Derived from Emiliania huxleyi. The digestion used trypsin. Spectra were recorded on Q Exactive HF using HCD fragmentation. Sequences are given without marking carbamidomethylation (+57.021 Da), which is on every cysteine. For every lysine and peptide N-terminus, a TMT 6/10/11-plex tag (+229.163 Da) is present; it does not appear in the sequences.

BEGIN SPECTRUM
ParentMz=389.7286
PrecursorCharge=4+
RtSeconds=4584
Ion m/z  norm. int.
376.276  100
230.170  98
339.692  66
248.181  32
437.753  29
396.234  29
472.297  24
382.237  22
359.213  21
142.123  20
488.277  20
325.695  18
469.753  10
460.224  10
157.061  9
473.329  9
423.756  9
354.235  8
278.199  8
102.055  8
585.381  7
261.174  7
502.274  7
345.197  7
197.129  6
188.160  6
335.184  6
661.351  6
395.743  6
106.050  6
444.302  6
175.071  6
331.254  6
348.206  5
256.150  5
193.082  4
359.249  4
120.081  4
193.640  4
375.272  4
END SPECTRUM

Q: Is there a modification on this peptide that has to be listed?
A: Yes: oxidation on M5.

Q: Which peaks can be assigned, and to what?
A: imm E at 102.06 | b1^2+ at 193.64 | intact tag at 230.17 | b3^2+ at 339.69 | y1-NH3 at 359.25 | y1 at 376.28 | b4^2+ at 396.23 | b5^2+ at 469.75 | b3-NH3 at 661.35

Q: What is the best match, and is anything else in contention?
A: RYEIM(ox)EIK - 0.99

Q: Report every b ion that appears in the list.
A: b1, b3, b4 and b5.